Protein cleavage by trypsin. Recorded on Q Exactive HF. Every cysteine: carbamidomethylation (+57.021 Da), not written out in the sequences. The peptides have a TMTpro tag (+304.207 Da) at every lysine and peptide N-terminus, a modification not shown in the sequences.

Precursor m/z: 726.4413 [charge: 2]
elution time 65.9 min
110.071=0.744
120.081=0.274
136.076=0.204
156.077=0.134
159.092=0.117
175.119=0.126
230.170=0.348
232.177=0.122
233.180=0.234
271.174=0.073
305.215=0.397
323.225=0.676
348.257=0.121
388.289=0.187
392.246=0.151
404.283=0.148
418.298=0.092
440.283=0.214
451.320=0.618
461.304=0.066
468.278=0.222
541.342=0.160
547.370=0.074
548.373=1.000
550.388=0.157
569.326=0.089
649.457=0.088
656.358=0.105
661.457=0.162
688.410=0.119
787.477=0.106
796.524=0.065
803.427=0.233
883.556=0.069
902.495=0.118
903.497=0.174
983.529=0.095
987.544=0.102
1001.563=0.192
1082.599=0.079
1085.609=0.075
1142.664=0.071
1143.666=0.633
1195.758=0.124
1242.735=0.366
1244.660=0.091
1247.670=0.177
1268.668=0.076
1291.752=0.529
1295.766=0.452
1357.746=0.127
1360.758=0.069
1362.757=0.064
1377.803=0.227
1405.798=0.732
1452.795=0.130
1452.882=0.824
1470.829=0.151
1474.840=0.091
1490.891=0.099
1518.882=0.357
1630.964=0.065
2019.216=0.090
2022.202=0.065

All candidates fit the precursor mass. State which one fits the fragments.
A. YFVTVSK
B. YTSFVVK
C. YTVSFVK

Chosen: B (YTSFVVK). Looking at matched b and y ions, we get 3 for A, 11 for B and 7 for C.

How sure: 0.99
Identified fragments: 451.320 [y1]; 550.388 [y2]; 649.457 [y3]; 796.524 [y4]; 883.556 [y5]; 468.278 [b1]; 569.326 [b2]; 656.358 [b3]; 803.427 [b4]; 902.495 [b5]; 1001.563 [b6]; 440.283 [a1]; 120.081 [imm(F)]; 136.076 [imm(Y)]; 305.215 [intact tag]